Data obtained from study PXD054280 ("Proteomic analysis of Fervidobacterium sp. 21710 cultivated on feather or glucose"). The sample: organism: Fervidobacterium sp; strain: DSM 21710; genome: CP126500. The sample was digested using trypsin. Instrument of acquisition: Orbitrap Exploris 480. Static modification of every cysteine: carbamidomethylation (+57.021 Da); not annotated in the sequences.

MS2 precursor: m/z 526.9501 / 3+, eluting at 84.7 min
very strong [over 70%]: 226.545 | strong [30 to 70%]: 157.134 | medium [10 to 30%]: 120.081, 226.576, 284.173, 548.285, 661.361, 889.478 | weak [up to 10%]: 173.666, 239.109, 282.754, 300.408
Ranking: {"ALQFMVDLIYTHK": "90%"}
Modified residues: none
Molecular formula: C74H115N17O19S
Calculated monoisotopic mass: 1577.8276 Da
Mass error: +0.6 ppm
Intensity explained: 42%
Bond coverage: 4 of 12
Neutral mass: 1577.828 Da
Peak annotations: immonium F 120.08 | a2 157.13 | y2 284.17 | y4 548.29 | y5 661.36 | y7 889.48